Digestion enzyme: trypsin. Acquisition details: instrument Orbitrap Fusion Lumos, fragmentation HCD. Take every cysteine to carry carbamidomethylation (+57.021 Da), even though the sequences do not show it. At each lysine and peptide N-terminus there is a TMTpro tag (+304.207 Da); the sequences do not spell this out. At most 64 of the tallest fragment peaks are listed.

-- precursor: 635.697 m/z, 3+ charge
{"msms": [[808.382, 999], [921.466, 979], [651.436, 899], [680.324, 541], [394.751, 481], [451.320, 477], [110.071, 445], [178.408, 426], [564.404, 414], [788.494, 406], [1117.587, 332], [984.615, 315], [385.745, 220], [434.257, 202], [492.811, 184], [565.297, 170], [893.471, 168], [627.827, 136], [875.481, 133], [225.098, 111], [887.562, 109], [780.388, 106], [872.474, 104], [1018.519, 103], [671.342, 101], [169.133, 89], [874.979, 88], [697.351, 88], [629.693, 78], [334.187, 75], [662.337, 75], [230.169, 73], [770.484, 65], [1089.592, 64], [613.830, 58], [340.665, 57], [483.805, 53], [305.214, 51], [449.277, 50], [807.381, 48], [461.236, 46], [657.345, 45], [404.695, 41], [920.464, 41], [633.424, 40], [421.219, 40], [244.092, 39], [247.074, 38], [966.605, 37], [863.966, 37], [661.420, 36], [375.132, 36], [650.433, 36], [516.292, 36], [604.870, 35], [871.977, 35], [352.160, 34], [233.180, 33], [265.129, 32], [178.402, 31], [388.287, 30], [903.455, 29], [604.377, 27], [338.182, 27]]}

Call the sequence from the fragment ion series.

Precursor record: m/z 635.697 | charge 3+ | neutral mass 1904.069 Da.

Take water plus a proton (19.018) as the start and read the y series from the C-terminus:
y1 451.320: +432.302 = K(+304.21)
y2 564.404: +113.084 = L/I
y3 651.436: +87.032 = S
y4 788.494: +137.058 = H
y5 887.562: +99.068 = V
y6 984.615: +97.053 = P
From the last y ion to the intact peptide (MH+): 920.46 = a gap that this step does not resolve

Here is the b series, read from the N-terminus and starting from a proton (1.007):
b1 434.257: +433.250 = E with the terminal +304.21
b2 565.297: +131.040 = M
b3 680.324: +115.027 = D
b4 808.382: +128.058 = Q
b5 921.466: +113.084 = L/I
b6 1018.519: +97.053 = P
b7 1117.587: +99.068 = V

The peptide comes out as EMDQLPVHSIK, calculated mass 1904.069 Da. Note that the steps do not separate L from I.

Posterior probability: 0.99
Fragment matches:
- 110.07: imm H
- 225.10: internal HS
- 244.09: internal DQ
- 247.07: internal MD
- 305.21: whole tag
- 334.19: internal PVH
- 338.18: internal HSI
- 375.13: internal MDQ
- 385.75: y(4)-H2O^2
- 394.75: y(4)^2
- 421.22: internal PVHS
- 434.26: b(1)
- 451.32: y(1)
- 483.81: y(6)-H2O^2
- 492.81: y(6)^2
- 564.40: y(2)
- 565.30: b(2)
- 604.38: y(8)-H2O^2
- 604.87: y(8)-NH3^2
- 627.83: b(8)^2
- 629.69: prec-H2O^3
- 633.42: y(3)-H2O
- 651.44: y(3)
- 662.34: b(9)-H2O^2
- 671.34: b(9)^2
- 680.32: b(3)
- 770.48: y(4)-H2O
- 780.39: a(4)
- 788.49: y(4)
- 808.38: b(4)
- 887.56: y(5)
- 893.47: a(5)
- 903.46: b(5)-H2O
- 921.47: b(5)
- 966.61: y(6)-H2O
- 984.62: y(6)
- 1018.52: b(6)
- 1089.59: a(7)
- 1117.59: b(7)